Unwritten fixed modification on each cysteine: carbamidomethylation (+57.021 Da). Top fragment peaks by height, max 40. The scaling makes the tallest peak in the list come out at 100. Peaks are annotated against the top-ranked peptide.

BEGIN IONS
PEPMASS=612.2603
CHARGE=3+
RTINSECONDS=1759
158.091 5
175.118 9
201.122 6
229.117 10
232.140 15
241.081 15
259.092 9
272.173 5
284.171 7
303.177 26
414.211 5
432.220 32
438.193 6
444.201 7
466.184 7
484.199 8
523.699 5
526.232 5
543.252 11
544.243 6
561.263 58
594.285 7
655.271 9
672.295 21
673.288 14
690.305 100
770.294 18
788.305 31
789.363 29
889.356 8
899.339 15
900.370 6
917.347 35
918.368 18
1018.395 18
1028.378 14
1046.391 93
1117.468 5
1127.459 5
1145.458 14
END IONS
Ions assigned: 158.091 (y1-NH3+), 175.118 (y1+), 201.122 (int. EV-CO), 229.117 (int. EV), 232.140 (y2+), 241.081 (b2-H2O+), 259.092 (b2+), 303.177 (y3+), 414.211 (y4-H2O+), 432.220 (y4+), 523.699 (b8++), 526.232 (y13+++), 543.252 (y5-H2O+), 561.263 (y5+), 655.271 (b5-H2O+), 672.295 (y6-H2O+), 690.305 (y6+), 770.294 (b6-H2O+), 788.305 (b6+), 889.356 (a7+), 899.339 (b7-H2O+), 917.347 (b7+), 1018.395 (a8+), 1028.378 (b8-H2O+), 1046.391 (b8+), 1117.468 (a9+), 1145.458 (b9+)
Top candidate: EEREEDEEVEEEAGR
Est. probability: 0.99
Not ruled out: n/a
PTMs: none
Precursor mass error: +4.9 ppm
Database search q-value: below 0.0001
Protein match: Protein 4.1 (EPB41L2, A0A6J2DL21)
Position in protein: 867-881
Neutral mass: 1833.759 Da
Residues whose order the peaks leave open: R3-D6

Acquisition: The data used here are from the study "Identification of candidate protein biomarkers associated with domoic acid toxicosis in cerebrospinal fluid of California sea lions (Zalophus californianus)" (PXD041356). Sample source (organism): Zalophus californianus. The proteins were cleaved with trypsin. The experiment used Orbitrap Fusion Lumos as its mass spectrometer.